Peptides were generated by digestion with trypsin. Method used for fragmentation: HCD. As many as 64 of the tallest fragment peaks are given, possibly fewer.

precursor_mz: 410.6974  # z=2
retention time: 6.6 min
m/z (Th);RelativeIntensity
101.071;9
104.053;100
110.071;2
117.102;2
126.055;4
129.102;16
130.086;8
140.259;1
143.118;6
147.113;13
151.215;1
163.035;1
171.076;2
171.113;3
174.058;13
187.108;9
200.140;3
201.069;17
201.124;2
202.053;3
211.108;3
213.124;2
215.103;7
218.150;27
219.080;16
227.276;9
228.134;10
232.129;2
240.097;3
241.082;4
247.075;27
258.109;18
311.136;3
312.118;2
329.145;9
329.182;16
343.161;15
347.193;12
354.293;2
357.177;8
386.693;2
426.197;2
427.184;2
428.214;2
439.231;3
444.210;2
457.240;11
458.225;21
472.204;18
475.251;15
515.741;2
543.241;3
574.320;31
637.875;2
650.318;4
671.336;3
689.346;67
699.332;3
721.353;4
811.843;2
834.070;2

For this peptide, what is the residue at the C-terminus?
K (lysine).

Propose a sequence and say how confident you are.
MDVQEAK
ID confidence: 99%
Not ruled out: nothing close

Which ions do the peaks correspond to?
147.113: y1+
218.150: y2+
347.193: y3+
475.251: y4+
574.320: y5+
689.346: y6+
247.075: b2+
129.102: y1-H2O+
130.086: y1-NH3+
200.140: y2-H2O+
201.124: y2-NH3+
329.182: y3-H2O+
457.240: y4-H2O+
458.225: y4-NH3+
671.336: y6-H2O+
219.080: a2+
187.108: internal DV-CO
215.103: internal DV
228.134: internal VQ
240.097: internal QE-H2O
258.109: internal QE
311.136: internal QEA-H2O
329.145: internal QEA
343.161: internal DVQ
357.177: internal VQE
428.214: internal VQEA
472.204: internal DVQE
101.071: imm Q
104.053: imm M